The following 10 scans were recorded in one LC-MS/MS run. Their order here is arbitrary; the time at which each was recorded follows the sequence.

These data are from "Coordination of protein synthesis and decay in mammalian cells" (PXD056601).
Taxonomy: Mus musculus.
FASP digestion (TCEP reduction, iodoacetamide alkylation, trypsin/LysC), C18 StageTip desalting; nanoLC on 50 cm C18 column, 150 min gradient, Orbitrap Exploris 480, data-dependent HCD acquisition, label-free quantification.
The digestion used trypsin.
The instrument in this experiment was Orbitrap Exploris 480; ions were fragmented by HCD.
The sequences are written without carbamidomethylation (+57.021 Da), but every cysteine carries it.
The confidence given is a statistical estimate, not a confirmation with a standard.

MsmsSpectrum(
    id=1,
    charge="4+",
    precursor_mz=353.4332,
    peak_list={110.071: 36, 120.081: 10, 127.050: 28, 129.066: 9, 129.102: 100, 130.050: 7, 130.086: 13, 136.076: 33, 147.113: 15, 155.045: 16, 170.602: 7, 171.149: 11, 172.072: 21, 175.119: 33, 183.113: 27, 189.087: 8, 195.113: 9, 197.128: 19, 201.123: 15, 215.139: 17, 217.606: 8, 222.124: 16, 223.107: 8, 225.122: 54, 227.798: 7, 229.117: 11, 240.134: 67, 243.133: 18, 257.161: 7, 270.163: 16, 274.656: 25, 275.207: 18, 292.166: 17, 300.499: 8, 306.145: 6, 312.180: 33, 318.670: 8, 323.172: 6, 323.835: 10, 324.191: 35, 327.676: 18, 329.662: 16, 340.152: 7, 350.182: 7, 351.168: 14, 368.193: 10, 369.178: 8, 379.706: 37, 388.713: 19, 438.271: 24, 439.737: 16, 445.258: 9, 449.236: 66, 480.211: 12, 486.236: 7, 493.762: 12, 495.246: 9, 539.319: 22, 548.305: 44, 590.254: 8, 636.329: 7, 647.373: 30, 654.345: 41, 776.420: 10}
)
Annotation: y1 (147.113), y2 (275.207), y3 (438.271), y4 (539.319), y4++ (270.163), y5 (654.345), y5++ (327.676), y1-H2O (129.102), y1-NH3 (130.086), y5-H2O (636.329), y5-H2O++ (318.670), y7-H2O++ (439.737), b2-H2O (240.134), b3-H2O (368.193), b3-NH3 (369.178), immonium Y (136.076)
Best candidate: EKQEEIDTYKK
How sure: very high
Apparently also in the isolation window: GNLEVVHHR, 3+, precursor 354.19. Ions: b2 (172.072), y1 (175.119), y2 (312.180), y3 (449.236), y4 (548.305), y5 (647.373), y6 (776.420)
RT (min): 38.8

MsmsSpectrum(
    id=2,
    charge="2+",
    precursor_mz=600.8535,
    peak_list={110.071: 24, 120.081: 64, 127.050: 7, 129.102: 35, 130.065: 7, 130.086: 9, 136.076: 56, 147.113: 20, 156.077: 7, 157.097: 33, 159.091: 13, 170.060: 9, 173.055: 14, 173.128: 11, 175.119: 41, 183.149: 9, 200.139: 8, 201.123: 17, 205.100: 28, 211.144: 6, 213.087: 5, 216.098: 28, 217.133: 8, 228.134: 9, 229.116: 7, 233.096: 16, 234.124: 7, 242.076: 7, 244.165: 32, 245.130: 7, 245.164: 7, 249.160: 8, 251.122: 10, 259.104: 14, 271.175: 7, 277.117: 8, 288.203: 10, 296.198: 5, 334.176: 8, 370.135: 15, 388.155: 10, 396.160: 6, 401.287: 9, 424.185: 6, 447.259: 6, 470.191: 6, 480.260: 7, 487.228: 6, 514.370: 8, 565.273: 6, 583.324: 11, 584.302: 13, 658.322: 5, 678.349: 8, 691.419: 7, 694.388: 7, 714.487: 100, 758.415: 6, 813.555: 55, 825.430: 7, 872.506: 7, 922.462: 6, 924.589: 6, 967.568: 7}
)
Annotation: y1 (175.119), y2 (288.203), y3 (401.287), y4 (514.370), y6 (714.487), y7 (813.555), b2 (173.055), y2-NH3 (271.175), y8-NH3 (924.589), b3-H2O (242.076), b4-H2O (370.135), b5-NH3 (470.191)
Best candidate: GDSQVISLLLR
How sure: very high
RT (min): 116.5

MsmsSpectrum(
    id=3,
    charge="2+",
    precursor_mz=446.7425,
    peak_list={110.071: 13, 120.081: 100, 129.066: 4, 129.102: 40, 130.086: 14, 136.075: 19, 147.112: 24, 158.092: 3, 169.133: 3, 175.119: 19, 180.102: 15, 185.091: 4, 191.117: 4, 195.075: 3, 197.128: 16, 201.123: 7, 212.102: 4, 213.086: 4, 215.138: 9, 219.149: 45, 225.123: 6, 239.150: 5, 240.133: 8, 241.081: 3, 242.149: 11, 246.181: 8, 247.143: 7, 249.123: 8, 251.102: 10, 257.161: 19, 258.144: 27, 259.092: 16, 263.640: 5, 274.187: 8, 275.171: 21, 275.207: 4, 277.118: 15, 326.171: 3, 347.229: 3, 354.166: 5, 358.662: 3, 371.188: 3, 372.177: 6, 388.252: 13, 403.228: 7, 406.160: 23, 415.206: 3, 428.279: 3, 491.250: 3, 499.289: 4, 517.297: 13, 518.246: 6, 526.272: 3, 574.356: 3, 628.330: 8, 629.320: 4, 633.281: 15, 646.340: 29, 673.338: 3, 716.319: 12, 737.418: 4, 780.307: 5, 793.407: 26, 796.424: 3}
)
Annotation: y1 (147.112), y2 (275.171), y3 (388.252), y4 (517.297), y5 (646.340), y6 (793.407), b2 (247.143), y1-H2O (129.102), y1-NH3 (130.086), y2-H2O (257.161), y2-NH3 (258.144), y4-H2O (499.289), y5-H2O (628.330), a2 (219.149), int(EE-H2O) (241.081), int(IQ) (242.149), int(FE-CO) (249.123), int(EE) (259.092), int(FE) (277.118), int(EEI-H2O) (354.166), int(EEI) (372.177), int(FEE) (406.160), immonium F (120.081)
Best candidate: VFEEIQK
How sure: very high
RT (min): 57.7

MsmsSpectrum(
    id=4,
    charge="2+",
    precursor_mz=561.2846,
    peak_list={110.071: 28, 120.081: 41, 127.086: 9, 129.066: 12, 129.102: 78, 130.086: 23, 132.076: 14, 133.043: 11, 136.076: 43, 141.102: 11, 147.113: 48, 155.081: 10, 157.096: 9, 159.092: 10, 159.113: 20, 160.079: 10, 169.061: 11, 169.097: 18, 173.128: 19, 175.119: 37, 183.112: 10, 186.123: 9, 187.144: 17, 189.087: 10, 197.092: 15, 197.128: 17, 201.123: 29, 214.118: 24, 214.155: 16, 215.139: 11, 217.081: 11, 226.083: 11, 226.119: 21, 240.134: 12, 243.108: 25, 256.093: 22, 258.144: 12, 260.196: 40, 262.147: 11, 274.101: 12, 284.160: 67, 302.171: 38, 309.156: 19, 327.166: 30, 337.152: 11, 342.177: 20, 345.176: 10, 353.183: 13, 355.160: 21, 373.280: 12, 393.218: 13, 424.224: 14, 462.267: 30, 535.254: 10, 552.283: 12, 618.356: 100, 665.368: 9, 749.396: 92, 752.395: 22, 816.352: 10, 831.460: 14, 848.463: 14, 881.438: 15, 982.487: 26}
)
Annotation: y1 (175.119), y2 (262.147), y4 (462.267), y6 (618.356), y7 (749.396), y8 (848.463), b3 (274.101), b2-H2O (169.061), b3-H2O (256.093), b4-H2O (355.160), prec-H2O++ (552.283), int(GVT-H2O) (240.134), int(GVT) (258.144)
Best candidate: EGSVMGVTVSR
How sure: very high
RT (min): 68.9

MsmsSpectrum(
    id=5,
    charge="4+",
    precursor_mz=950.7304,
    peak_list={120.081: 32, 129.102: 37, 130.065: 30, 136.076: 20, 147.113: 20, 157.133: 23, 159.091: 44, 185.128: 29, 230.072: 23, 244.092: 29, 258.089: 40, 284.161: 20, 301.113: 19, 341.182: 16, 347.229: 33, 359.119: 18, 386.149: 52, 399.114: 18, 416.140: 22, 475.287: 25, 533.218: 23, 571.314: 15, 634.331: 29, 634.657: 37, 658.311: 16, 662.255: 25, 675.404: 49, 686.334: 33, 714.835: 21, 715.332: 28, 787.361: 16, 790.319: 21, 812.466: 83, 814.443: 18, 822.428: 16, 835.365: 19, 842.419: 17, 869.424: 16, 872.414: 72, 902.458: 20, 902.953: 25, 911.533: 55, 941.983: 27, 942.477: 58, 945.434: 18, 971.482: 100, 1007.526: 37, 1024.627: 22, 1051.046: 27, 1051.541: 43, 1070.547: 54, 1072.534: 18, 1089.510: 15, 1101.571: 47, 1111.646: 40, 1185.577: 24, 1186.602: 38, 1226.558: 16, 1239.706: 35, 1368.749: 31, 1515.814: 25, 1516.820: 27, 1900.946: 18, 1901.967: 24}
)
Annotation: y1 (147.113), y3 (347.229), y4 (475.287), y6 (675.404), y7 (812.466), y8 (911.533), y10 (1111.646), y11 (1239.706), y12 (1368.749), y13 (1515.814), y15++ (902.458), y16 (1900.946), y16+++ (634.331), y17++ (1007.526), y18++ (1051.046), y19++ (1101.571), b2 (185.128), b5 (571.314), b6 (686.334), b7 (872.414), b8 (971.482), b9 (1070.547), b10 (1185.577), b12++ (714.835), y1-H2O (129.102), y16-H2O++ (941.983), y16-NH3++ (942.477), a2 (157.133), int(NE) (244.092), int(PC) (258.089), int(NEG) (301.113), int(DNE) (359.119), int(PCQ) (386.149), int(DNEG) (416.140), int(PCQF) (533.218), int(PCQFE) (662.255), int(PCQFEQ) (790.319), immonium F (120.081), immonium W (159.091), b12++ M+1 (715.332), y15++ M+1 (902.953), y18++ M+1 (1051.541), y13 M+1 (1516.820)
Best candidate: LAEKEDWVVDNEGLTSLPCQFEQSIVHSLQSLK
How sure: very high
RT (min): 132.8

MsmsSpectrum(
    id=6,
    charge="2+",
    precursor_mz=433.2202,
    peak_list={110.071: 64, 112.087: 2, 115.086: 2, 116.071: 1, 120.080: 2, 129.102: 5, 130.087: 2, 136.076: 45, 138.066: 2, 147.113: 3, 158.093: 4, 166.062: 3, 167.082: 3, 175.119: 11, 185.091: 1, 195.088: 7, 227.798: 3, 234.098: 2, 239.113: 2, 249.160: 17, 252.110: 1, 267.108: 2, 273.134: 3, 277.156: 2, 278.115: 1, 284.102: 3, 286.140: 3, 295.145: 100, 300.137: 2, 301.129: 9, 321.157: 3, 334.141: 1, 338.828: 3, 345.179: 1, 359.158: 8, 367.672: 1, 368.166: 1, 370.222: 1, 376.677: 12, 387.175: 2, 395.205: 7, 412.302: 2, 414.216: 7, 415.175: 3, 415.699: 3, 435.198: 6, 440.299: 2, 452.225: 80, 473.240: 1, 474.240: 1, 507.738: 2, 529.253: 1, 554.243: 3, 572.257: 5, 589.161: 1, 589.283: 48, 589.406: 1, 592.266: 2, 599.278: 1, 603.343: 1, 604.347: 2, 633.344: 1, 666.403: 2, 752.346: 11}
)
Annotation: y1 (175.119), y3 (395.205), y4 (452.225), y5 (589.283), y5++ (295.145), y6 (752.346), y6++ (376.677), b2 (277.156), b3 (414.216), y1-NH3 (158.093), y2-NH3 (321.157), y4-NH3 (435.198), y5-NH3 (572.257), y6-NH3++ (368.166), a2 (249.160), int(HG) (195.088), int(HGG) (252.110), int(YH-CO) (273.134), int(GGY) (278.115), int(YH) (301.129), int(YHGG) (415.175), immonium H (110.071), immonium R-NH3 (112.087), immonium Y (136.076)
Best candidate: LYHGGYR
How sure: very high
RT (min): 39.3

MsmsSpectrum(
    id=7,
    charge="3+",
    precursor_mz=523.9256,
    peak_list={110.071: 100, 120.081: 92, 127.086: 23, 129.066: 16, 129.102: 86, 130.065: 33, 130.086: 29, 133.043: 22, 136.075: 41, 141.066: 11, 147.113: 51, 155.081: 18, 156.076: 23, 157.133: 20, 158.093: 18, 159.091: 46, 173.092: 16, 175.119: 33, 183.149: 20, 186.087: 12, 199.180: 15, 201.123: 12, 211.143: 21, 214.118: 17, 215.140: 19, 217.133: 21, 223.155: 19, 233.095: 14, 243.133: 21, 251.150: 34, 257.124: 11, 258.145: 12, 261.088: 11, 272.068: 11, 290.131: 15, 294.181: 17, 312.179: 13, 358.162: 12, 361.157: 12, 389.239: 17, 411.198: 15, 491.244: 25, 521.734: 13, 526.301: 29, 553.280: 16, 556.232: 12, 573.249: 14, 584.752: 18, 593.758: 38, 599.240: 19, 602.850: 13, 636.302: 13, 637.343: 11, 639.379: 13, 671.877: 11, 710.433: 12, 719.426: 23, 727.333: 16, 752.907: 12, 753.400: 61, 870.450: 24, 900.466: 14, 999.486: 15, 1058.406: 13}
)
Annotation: y1 (147.113), y2 (294.181), y4 (553.280), y6 (753.400), y7 (900.466), b2 (243.133), b3 (358.162), b5 (573.249), y1-H2O (129.102), y1-NH3 (130.086), b5-NH3 (556.232), b9-H2O (999.486), a2 (215.140), immonium F (120.081), immonium C(cam) (133.043)
Best candidate: IEDSQPFSLCVFK
How sure: very high
Apparently also in the isolation window: KPDRDDWESGLNAMECALHLEK, 5+, precursor 523.65. Ions: y3 (389.239), y4 (526.301), y5 (639.379), b6 (727.333), y7 (870.450)
RT (min): 113.0

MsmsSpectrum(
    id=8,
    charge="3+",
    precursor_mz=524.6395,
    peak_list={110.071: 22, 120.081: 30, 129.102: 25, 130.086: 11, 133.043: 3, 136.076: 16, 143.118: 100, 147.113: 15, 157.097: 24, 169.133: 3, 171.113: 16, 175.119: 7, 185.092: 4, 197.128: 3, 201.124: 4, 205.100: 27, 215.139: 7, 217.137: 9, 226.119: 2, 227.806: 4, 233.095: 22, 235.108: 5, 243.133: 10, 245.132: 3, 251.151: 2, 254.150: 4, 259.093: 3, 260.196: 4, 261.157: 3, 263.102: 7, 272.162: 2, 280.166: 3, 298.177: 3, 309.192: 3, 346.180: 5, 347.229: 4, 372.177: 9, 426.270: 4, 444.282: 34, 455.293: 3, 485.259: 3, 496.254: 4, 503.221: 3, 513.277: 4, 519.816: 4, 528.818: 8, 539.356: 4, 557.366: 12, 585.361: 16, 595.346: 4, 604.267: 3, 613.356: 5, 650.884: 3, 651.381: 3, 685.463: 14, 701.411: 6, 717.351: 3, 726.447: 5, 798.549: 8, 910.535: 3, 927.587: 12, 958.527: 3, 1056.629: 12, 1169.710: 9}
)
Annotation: y1 (147.113), y2 (260.196), y3 (347.229), y4 (444.282), y5 (557.366), y6 (685.463), y7 (798.549), y8 (927.587), y9 (1056.629), y9++ (528.818), y10 (1169.710), y10++ (585.361), y11++ (650.884), y12++ (701.411), b2 (171.113), b3 (272.162), y1-H2O (129.102), y1-NH3 (130.086), y4-H2O (426.270), y5-H2O (539.356), y8-H2O++ (455.293), y9-H2O++ (519.816), b3-H2O (254.150), a2 (143.118), int(PS-CO) (157.097), int(PS) (185.092), int(IT-H2O) (197.128), int(SI) (201.124), int(TM-CO) (205.100), int(IT) (215.139), int(ML-CO) (217.137), int(TM) (233.095), int(LE) (243.133), int(ML) (245.132), int(EE) (259.093), int(LPS-H2O) (280.166), int(LPS) (298.177), int(ITM) (346.180), int(LEE) (372.177), int(LEEI) (485.259), y11++ M+1 (651.381)
Best candidate: GITMLEEIKLPSIK
How sure: very high
RT (min): 117.7

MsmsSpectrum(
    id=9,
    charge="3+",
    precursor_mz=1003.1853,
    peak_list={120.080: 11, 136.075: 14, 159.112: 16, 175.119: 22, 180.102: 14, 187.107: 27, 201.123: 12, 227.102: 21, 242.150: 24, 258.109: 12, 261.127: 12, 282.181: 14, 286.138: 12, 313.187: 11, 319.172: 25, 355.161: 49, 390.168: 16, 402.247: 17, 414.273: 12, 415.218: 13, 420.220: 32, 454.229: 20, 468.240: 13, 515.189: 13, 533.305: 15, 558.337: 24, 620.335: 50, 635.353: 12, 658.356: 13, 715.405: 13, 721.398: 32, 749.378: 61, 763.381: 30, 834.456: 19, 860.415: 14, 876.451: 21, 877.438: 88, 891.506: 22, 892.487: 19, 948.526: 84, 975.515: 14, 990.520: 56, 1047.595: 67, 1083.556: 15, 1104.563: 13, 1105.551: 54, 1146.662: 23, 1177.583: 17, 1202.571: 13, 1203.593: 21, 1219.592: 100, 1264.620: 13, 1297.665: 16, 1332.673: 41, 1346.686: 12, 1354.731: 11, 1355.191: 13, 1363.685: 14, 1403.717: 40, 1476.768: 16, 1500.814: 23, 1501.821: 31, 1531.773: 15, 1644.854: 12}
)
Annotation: y1 (175.119), y3 (319.172), y4 (420.220), y5 (533.305), y6 (620.335), y7 (749.378), y8 (877.438), y9 (990.520), y10 (1105.551), y11 (1219.592), y12 (1332.673), y13 (1403.717), y14 (1531.773), y15 (1644.854), y20++ (1083.556), b2 (187.107), b4 (415.218), b11 (1177.583), b12 (1264.620), b13 (1363.685), b14 (1476.768), y8-NH3 (860.415), y11-NH3 (1202.571), y22-NH3++ (1203.593), b3-H2O (282.181), b5-H2O (454.229), a2 (159.112), int(SL) (201.123), int(EP) (227.102), int(LQ) (242.150), int(QE) (258.109), int(LDG) (286.138), int(LQA) (313.187), int(QEP) (355.161), int(PTHSVL) (635.353)
Best candidate: VSLDGLQEPTHSVLQALNDLQESLTGSR
How sure: very high
Apparently also in the isolation window: LM[Oxidation]EPIYLVEIQCPEQVVGGIYGVLNR, 3+, precursor 1002.52. Ions: b2 (261.127), b3 (390.168), y3 (402.247), y5 (558.337), y6 (721.398), b7 (876.451), y8 (891.506), y9 (948.526), b8 (975.515), y10 (1047.595), b9 (1104.563), y11 (1146.662), y14 (1500.814)
RT (min): 133.2

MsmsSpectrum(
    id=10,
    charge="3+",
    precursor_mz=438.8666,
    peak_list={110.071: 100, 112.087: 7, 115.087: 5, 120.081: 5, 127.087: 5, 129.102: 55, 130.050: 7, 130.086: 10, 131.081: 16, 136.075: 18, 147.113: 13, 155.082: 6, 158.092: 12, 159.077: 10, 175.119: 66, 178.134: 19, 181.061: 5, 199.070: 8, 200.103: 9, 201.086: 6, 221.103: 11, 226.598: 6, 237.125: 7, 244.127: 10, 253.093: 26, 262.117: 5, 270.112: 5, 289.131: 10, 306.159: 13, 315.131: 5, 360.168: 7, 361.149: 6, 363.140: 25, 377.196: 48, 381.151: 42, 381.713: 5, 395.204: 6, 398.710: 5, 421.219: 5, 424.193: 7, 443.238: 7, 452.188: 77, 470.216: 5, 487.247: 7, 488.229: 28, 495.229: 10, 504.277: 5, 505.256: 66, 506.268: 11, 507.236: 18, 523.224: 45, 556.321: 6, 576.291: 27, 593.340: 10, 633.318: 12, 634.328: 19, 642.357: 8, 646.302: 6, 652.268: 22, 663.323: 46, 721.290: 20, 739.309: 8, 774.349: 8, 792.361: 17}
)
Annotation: y1 (175.119), y2 (306.159), y3 (377.196), y4 (505.256), y5 (576.291), y6 (663.323), y7 (792.361), b2 (253.093), b3 (381.151), b4 (452.188), b4++ (226.598), b5 (523.224), b5++ (262.117), b6 (652.268), y1-NH3 (158.092), y2-NH3 (289.131), y3-NH3 (360.168), y4-H2O (487.247), y4-NH3 (488.229), y6-NH3 (646.302), y7-H2O (774.349), b3-H2O (363.140), b7-H2O (721.290), b7-H2O++ (361.149), a4 (424.193), a5 (495.229), int(SA-CO) (131.081), int(SA) (159.077), int(QA) (200.103), int(AE) (201.086), int(DQA) (315.131), immonium H (110.071), immonium R-NH3 (112.087)
Best candidate: HDQAAESAQAMR
How sure: very high
RT (min): 38.7